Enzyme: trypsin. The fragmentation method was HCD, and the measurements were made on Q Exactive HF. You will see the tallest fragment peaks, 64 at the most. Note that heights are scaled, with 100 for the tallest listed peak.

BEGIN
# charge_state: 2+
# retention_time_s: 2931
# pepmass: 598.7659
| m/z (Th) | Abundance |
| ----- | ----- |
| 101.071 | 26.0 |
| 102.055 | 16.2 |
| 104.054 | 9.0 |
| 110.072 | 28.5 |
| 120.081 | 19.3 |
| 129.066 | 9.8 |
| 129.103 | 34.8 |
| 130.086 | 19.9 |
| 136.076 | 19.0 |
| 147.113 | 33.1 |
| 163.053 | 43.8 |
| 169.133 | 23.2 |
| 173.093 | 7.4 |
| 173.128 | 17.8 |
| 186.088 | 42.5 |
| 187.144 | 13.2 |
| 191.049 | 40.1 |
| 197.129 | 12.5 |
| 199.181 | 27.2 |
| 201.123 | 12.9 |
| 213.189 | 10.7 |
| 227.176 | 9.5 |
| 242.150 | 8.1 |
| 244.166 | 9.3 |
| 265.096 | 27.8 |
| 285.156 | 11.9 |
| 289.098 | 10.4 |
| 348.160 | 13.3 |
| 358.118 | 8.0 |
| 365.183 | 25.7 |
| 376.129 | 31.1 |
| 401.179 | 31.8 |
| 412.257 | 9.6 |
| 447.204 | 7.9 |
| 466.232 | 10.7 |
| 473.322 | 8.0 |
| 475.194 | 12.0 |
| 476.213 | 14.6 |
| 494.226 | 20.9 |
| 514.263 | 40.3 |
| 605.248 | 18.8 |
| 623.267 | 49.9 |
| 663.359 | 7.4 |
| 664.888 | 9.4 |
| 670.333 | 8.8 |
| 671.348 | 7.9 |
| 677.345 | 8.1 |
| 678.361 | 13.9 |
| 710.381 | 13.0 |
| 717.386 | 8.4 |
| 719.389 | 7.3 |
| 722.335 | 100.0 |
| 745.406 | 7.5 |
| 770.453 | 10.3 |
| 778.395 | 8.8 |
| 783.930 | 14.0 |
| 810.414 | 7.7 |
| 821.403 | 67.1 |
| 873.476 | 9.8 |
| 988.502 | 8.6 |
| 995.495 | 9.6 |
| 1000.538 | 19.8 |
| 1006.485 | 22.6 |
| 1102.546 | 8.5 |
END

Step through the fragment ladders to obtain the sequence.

The precursor appears at m/z 598.7659 with charge 2+; its neutral mass is 1195.517 Da.

With water plus a proton (19.018) as the starting point, the y ladder from the C-terminus reads:
y1 147.113: +128.095 = K
y? 365.183: +218.070 = tentatively A + M(+15.99), or M + S, order unknown
y? 494.226: +129.043 = E
y? 623.267: +129.041 = E
y? 722.335: +99.068 = V
y? 821.403: +99.068 = V
y? 1006.485: +185.082 = tentatively A + N, or G + Q, order unknown
From the last y ion to the whole peptide (MH+): 190.04 = tentatively C + S, order unknown

Start at 1.007 (a proton) and follow the b series from the N-terminus:
b2 191.049: +190.042 = tentatively C + S, order unknown
b4 376.129: +185.080 = tentatively A + N, or G + Q, order unknown
b5 475.194: +99.065 = V

Result: (190.042 Da)(185.080 Da)VVEE(218.070 Da)K, incomplete where a mass is shown.

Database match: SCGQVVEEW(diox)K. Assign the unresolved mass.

190.042 Da is SC, whose residues add up to 190.041.
185.080 Da is GQ, whose residues add up to 185.080.
218.070 Da is W(diox), whose residues add up to 218.069.
Its calculated mass is 1195.518 Da, and the precursor gives 1195.517.

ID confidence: strong
What each peak is: [(722.335, "y5"), (821.403, "y6"), (623.267, "y4"), (163.053, "a2"), (186.088, "int. GQ"), (191.049, "b2"), (129.103, "y1-H2O"), (147.113, "y1"), (376.129, "b4"), (101.071, "immonium Q"), (365.183, "y2"), (1006.485, "y8"), (494.226, "y3"), (130.086, "y1-NH3"), (102.055, "immonium E"), (476.213, "y3-H2O"), (348.160, "y2-NH3"), (475.194, "b5"), (285.156, "int. GQV"), (466.232, "y7-H2O^2+"), (289.098, "int. CGQ"), (358.118, "b4-H2O"), (447.204, "a5")]